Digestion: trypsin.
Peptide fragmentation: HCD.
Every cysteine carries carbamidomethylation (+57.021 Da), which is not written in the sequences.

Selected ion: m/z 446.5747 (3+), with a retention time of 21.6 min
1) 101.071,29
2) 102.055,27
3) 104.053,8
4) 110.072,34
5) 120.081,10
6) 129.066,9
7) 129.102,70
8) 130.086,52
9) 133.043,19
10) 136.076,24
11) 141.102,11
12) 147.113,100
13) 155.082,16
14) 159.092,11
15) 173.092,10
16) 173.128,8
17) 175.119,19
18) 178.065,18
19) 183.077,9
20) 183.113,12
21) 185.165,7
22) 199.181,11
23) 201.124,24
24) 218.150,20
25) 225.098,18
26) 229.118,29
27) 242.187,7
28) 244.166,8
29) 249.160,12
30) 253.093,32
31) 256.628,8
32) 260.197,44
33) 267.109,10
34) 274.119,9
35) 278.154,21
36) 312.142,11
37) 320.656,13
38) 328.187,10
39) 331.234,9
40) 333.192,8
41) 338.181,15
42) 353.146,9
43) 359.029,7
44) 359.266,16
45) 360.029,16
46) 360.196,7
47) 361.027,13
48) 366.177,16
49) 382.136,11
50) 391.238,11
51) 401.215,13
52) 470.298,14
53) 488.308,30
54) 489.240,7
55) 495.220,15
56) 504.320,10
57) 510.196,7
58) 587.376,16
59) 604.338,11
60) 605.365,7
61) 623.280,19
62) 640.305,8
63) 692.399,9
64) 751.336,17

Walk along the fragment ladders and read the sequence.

With a charge of 3+, the precursor at m/z 446.5747 amounts to 1336.702 Da as a neutral molecule.

The y ladder begins at 19.018 (water plus a proton) and is read from the C-terminus:
y1 147.113: +128.095 = K
y2 260.197: +113.084 = L/I
y3 359.266: +99.069 = V
y4 488.308: +129.042 = E
y5 587.376: +99.068 = V
The last y ion falls 750.33 short of MH+, which corresponds to a gap, not read here

b fragments, read from the N-terminus, starting with one proton (1.007):
b2 229.118: +228.111 = maybe D + L/I, or E + V, or M + P; order not shown
b3 366.177: +137.059 = H
b4 495.220: +129.043 = E
b5 623.280: +128.060 = Q
b6 751.336: +128.056 = Q

Result: <gap 228.111>HEQQVEVLK, incomplete where a mass is shown. L stands for leucine or isoleucine, which have the same mass.

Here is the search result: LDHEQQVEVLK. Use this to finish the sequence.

228.111 Da is LD, whose residues add up to 228.111.
Peptide mass: 1336.699 Da (calculated).

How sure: 99%
Identified fragments:
imm Q: 101.071
imm E: 102.055
imm H: 110.072
y1-H2O: 129.102
y1-NH3: 130.086
y1: 147.113
a2: 201.124
internal DH-CO: 225.098
b2: 229.118
y2-H2O: 242.187
internal DH: 253.093
y2: 260.197
internal HE: 267.109
b5++: 312.142
internal VEV: 328.187
a3: 338.181
y3: 359.266
b3: 366.177
internal DHE: 382.136
y4-H2O: 470.298
y4: 488.308
b4: 495.220
internal DHEQ: 510.196
y5: 587.376
b5: 623.280
b6: 751.336